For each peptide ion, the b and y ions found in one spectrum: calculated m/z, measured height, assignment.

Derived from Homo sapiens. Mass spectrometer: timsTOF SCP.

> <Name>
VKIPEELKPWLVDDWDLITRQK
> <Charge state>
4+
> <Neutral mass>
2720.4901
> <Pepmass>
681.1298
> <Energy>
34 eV
       mz    Height     label
=============================
  323.206        67      y5++
  341.255        63       b3+
  437.261        16      y7++
  530.301       100      y8++
  532.320        51       y4+
  758.488        28       y6+
  831.959        79     b14++
  844.444        73     y13++
  892.970        86     y14++
  957.018        75     y15++
 1078.081        50     y17++

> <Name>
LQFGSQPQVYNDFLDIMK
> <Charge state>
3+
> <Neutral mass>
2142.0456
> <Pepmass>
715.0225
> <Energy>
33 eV
       mz    Height     label
=============================
  391.237        73       y3+
  533.272        68       b5+
  579.779       100      y9++
  619.348        87       y5+
  661.330        83       b6+
  741.869        90     y12++
  766.417        81       y6+
  881.444        39       y7+
  886.442        70       b8+
  951.459        78     y16++
  985.510        24       b9+
  995.487        68       y8+
 1158.550        61       y9+

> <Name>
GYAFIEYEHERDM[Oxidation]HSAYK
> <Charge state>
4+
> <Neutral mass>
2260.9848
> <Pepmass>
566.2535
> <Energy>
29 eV
       mz    Height     label
=============================
  221.092        52       b2+
  292.129        43       b3+
  310.176        41       y2+
  376.673        56      y6++
  381.213        76       y3+
  439.198        32       b4+
  468.245         6       y4+
  512.237        35      y8++
  576.759        55      y9++
  605.304        11       y5+
  645.288         5     y10++
  709.810        58     y11++
  752.340        61       y6+
  791.341        85     y12++
  855.862       100     y13++
  867.367        64       y7+
  912.404        54     y14++
  985.939        29     y15++

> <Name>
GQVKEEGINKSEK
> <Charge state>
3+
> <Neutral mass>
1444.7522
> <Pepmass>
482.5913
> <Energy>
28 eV
       mz    Height     label
=============================
  542.293        34       b5+
  581.309       100     y10++
  605.325        60       y5+
  630.843        84     y11++
  671.336        47       b6+
  694.873        45     y12++
  718.409        70       y6+
  728.357        62       b7+
  775.431         6       y7+

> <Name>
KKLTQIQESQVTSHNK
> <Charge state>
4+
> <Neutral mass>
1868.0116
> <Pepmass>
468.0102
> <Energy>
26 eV
       mz    Height     label
=============================
  528.806       100      b9++
  579.281        73     y10++
  586.294        64       y5+
  685.363        98       y6+
  712.472        56       b6+
  840.530        73       b7+
  900.453        20       y8+

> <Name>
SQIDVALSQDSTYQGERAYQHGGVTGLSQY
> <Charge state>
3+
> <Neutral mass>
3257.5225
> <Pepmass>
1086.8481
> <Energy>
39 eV
       mz    Height     label
=============================
  216.098        57       b2+
  329.182        41       b3+
  397.172        23       y3+
  444.209        61       b4+
  543.277       100       b5+
  567.277        46       y5+
  614.314        47       b6+
  668.325        56       y6+
  727.398        48       b7+
  814.430        40       b8+
  861.913        70     y16++
  881.436        35       y9+
 1057.998        32     y19++
 1159.028        28     y21++
 1218.065        26     b22++
 1266.573        42     y23++
 1465.681        45     y27++

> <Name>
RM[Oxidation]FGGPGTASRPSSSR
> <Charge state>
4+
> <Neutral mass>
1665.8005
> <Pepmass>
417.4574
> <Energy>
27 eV
       mz    Height     label
=============================
  267.138        29      y5++
  304.144        39       b2+
  349.183        28       y3+
  360.168        21      b7++
  388.704        43      y7++
  424.223        33      y8++
  436.215        26       y4+
  451.212        31       b3+
  474.746        49      y9++
  503.257       100     y10++
  508.234        39       b4+
  533.268        54       y5+
  551.784        22     y11++
  565.255        78       b5+
  580.294        39     y12++
  608.805        33     y13++
  662.308        22       b6+
  703.336        24     b14++
  719.329        19       b7+
  776.401        20       y7+

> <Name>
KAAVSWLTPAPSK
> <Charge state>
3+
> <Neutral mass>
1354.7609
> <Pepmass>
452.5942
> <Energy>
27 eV
       mz    Height     label
=============================
  322.182        85      b6++
  331.198        84       y3+
  370.245        75       b4+
  402.235        54       y4+
  429.248        62      b8++
  457.277        56       b5+
  499.287       100       y5+
  600.335        90       y6+
  643.356        56       b6+
  713.419        62       y7+
  756.440        73       b7+

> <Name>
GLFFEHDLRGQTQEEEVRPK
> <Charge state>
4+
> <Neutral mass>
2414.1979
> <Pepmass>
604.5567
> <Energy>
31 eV
       mz    Height     label
=============================
  244.166         4       y2+
  314.692        16      y5++
  318.181        34       b3+
  366.179        17      b6++
  379.214        46      y6++
  400.267        37       y3+
  443.735        36      y7++
  465.250        40       b4+
  499.335       100       y4+
  507.764        42      y8++
  558.285        54      b9++
  558.288        22      y9++
  586.796        36     b10++
  594.292        19       b5+
  628.378        94       y5+
  650.825        39     b11++
  650.828        34     y11++
  701.349        47     b12++
  728.879        41     y12++
  731.351        35       b6+
  757.420        72       y6+
  765.378        66     b13++
  785.421        22     y13++
  829.900        51     b14++
  842.934        61     y14++
  846.378        47       b7+
  886.463        42       y7+
  894.421        31     b15++
  911.464        27     y15++
  958.942        31     b16++
  959.462        26       b8+
  975.985        20     y16++
 1014.521        20       y8+
 1049.519        44     y17++
 1115.563        14       b9+
 1115.569        23       y9+

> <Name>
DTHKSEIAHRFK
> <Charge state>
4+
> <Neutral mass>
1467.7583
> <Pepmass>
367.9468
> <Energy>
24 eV
       mz    Height     label
=============================
  294.174       100      y4++
  354.141        40       b3+
  450.282        15       y3+
  587.341        50       y4+
  658.378        41       y5+
  771.462        88       y6+

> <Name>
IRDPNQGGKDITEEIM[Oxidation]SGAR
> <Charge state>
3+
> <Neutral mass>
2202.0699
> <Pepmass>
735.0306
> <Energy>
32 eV
       mz    Height     label
=============================
  270.192        41       b2+
  385.219        26       b3+
  483.759        52      b9++
  537.245        42       y5+
  541.273        89     b10++
  596.315        70       b5+
  597.815        60     b11++
  648.339        34     b12++
  650.329        43       y6+
  712.860        72     b13++
  724.374        56       b6+
  740.359        64     y14++
  777.381        26     b14++
  779.372        88       y7+
  781.395        17       b7+
  833.923        72     b15++
  838.417        13       b8+
  907.441       100     b16++
  908.414        37       y8+
  909.936        54     y17++
  966.512        21       b9+
 1009.462        30       y9+
 1014.986        44     b19++

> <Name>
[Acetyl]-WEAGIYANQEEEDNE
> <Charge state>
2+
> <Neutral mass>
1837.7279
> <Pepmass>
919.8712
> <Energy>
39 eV
       mz    Height     label
=============================
  229.097         5       b1+
  262.103        54       y2+
  506.173        70       y4+
  635.216       100       y5+
  764.258        35       y6+
  833.383        21       b7+
 1075.484        22       b9+
 1204.527        17      b10+
 1333.570        32      b11+
 1353.544        28      y11+